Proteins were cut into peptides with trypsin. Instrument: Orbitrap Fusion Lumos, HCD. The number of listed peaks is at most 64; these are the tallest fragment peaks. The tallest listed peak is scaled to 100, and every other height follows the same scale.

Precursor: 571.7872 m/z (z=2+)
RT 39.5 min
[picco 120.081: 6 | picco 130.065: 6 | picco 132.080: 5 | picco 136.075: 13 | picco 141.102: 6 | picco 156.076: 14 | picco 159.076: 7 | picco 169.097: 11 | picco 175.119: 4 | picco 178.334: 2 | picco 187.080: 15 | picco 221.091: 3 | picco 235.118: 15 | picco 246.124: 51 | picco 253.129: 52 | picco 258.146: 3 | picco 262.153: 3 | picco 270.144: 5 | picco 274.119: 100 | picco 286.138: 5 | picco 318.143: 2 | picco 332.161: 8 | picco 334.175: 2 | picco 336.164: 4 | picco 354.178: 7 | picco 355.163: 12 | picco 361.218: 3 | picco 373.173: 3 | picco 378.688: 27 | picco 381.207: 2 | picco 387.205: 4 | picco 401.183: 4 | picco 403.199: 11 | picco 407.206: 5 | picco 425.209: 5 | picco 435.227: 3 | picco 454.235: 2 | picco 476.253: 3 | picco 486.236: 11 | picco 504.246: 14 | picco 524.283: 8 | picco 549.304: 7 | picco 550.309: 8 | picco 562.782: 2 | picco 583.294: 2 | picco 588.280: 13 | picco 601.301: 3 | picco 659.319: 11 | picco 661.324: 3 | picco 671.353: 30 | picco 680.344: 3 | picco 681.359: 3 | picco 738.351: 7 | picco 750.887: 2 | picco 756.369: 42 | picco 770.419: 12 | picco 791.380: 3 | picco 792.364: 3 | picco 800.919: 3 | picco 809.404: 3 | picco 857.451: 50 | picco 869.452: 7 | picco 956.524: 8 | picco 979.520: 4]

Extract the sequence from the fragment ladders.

Precursor m/z 571.7872 at 2+ works out to 1141.560 Da neutral mass.

From a start of water plus a proton (19.018), the y ions read from the C-terminal end:
y1 156.076: +137.058 = H
y2 253.129: +97.053 = P
y3 354.178: +101.049 = T
y4 425.209: +71.031 = A
y5 588.280: +163.071 = Y
y6 659.319: +71.039 = A
y7 756.369: +97.050 = P
y8 869.452: +113.083 = L/I
MH+ exceeds the last y ion by 273.12, corresponding to a gap that could be C(+57.02) + L/I, or S + W

b series read N-terminus first; origin at a proton (1.007):
b2 274.119: +273.112 = a gap that could be C(+57.02) + L/I, or S + W
b3 387.205: +113.086 = L/I

From these steps alone: (273.112 Da)LPAYATPH. L stands for leucine or isoleucine, which have the same mass.

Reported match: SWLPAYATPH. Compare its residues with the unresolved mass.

Gap 273.112 -> SW (273.111)
Peptide mass: 1141.556 Da (calculated).

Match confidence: 99%
Fragment ions:
274.12: b2
253.13: y2
246.12: a2
756.37: y7
378.69: y7++
235.12: y2-H2O
504.25: PAYAT internal
156.08: y1
136.08: Y immonium
588.28: y5
169.10: PA internal
403.20: PAYA internal
659.32: y6
332.16: PAY internal
738.35: y7-H2O
354.18: y3
869.45: y8
141.10: PA-CO internal
270.14: ATP internal
407.21: y4-H2O
425.21: y4
387.21: b3
336.16: y3-H2O
601.30: PAYATP internal
435.23: y8++
562.78: p-H2O++